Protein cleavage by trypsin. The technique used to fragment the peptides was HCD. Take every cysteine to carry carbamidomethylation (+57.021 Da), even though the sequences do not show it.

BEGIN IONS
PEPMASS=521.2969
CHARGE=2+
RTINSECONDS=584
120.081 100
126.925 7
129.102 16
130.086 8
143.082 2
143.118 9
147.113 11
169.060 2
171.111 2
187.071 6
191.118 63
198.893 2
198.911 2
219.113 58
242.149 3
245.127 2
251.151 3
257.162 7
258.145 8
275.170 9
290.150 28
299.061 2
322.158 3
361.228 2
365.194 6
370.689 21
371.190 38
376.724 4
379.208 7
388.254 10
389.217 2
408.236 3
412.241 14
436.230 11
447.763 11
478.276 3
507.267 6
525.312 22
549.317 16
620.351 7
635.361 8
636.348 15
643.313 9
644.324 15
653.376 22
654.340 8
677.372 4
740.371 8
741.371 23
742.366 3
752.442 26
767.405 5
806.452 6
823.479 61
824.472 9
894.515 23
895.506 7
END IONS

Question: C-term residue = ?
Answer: K (lysine).

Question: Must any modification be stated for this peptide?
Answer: No.

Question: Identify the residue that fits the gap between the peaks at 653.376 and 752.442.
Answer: The residue mass of valine (V) is 99.068, which matches the gap of 99.066.

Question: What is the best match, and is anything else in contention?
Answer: FAAVQHIQK
Estimated probability: 99%

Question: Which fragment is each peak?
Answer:
- 120.081: imm(F)
- 129.102: y1-H2O+
- 130.086: y1-NH3+
- 143.082: internal-AA
- 143.118: internal-AV-CO
- 147.113: y1+
- 171.111: internal-AV
- 191.118: a2+
- 219.113: b2+
- 242.149: internal-IQ
- 251.151: internal-HI
- 257.162: y2-H2O+
- 258.145: y2-NH3+
- 275.170: y2+
- 290.150: b3+
- 365.194: internal-VQH
- 376.724: y6++
- 379.208: internal-QHI
- 388.254: y3+
- 389.217: b4+
- 412.241: y7++
- 436.230: internal-AVQH
- 447.763: y8++
- 478.276: internal-VQHI
- 507.267: internal-QHIQ
- 525.312: y4+
- 636.348: y5-NH3+
- 653.376: y5+
- 654.340: b6+
- 752.442: y6+
- 806.452: y7-NH3+
- 823.479: y7+
- 894.515: y8+